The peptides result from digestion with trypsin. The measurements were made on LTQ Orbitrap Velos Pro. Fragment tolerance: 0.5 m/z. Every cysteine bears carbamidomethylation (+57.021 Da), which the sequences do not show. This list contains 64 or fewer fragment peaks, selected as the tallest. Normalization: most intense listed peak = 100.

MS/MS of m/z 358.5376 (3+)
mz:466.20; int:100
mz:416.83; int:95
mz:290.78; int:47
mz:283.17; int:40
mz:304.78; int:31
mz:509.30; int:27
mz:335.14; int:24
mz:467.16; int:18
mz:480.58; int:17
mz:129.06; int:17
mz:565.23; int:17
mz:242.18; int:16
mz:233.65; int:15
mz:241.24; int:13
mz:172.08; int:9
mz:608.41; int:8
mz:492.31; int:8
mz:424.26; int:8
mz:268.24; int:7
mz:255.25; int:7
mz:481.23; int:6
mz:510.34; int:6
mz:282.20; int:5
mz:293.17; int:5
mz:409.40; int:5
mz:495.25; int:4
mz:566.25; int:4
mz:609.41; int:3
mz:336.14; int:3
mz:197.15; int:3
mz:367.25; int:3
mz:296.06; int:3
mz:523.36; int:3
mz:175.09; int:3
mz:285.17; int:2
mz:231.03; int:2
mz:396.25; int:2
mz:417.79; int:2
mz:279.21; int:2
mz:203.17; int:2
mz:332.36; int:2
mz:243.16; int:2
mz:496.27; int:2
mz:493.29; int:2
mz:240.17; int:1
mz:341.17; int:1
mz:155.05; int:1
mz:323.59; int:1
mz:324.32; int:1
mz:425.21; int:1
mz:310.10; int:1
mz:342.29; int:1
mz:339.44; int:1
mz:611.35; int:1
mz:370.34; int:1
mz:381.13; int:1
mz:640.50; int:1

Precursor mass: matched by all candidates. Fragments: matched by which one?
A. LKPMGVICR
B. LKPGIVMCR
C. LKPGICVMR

B, i.e. LKPGIVMCR. Matched fragment ions of the b and y series: 7 for A, 16 for B and 12 for C.

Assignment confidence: secure
Assigned peaks:
175.09	y1
233.65	y3++
242.18	b2
255.25	b5++
283.17	y4++
304.78	b6++
335.14	y2
396.25	b4
416.83	y7++
466.20	y3
467.16	y3 M+1
480.58	y8++
492.31	b5-NH3
493.29	b5-NH3 M+1
509.30	b5
510.34	b5 M+1
565.23	y4
566.25	y4 M+1
608.41	b6
609.41	b6 M+1